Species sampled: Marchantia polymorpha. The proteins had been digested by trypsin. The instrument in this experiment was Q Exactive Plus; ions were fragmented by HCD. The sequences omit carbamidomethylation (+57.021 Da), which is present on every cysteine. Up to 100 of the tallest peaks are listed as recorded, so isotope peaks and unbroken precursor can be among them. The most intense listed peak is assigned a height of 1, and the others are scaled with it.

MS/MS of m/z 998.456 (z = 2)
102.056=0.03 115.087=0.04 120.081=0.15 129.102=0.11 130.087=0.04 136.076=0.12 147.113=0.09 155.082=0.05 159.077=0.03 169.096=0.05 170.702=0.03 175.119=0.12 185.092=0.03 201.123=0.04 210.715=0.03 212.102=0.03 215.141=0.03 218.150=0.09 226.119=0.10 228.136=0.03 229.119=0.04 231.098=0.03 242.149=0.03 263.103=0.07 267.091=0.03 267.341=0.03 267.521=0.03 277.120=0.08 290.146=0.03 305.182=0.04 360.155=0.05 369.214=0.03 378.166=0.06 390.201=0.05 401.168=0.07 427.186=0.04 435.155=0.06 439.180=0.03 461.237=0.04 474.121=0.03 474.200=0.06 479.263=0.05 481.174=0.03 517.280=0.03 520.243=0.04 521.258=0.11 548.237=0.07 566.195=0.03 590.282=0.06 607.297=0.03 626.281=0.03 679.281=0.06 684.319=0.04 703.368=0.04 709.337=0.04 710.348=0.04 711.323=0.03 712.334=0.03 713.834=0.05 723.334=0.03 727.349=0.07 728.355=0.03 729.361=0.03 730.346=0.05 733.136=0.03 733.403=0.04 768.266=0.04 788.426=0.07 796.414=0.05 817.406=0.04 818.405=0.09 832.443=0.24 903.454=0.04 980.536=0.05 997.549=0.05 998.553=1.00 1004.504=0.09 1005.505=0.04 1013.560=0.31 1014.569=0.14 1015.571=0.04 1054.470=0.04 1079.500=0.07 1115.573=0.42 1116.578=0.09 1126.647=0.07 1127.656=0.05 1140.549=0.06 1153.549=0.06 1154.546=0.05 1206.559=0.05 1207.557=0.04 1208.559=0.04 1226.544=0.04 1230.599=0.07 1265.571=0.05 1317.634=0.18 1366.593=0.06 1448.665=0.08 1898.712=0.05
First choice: GDIDFMSDPWPTISESAK (0.99)
Mods: none | Elemental formula: C88H130N20O31S | Monoisotopic mass: 1994.8932 Da | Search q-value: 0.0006 | Taxon: Marchantia polymorpha | Stretches of unproven order: G1-D4, P9-W10, P11-I13, S14-E15
Labelled peaks: 102.06 [immonium E], 120.08 [immonium F], 129.10 [y1-H2O], 130.09 [y1-NH3], 147.11 [y1], 201.12 [y2-NH3], 218.15 [y2], 305.18 [y3], 401.17 [b4], 481.17 [int DFMS], 520.24 [a5], 521.26 [y5], 548.24 [b5], 607.30 [y11-NH3(2+)], 679.28 [b6], 832.44 [y8], 1115.57 [y10], 1116.58 [y10+i], 1230.60 [y11], 1317.63 [y12], 1448.67 [y13]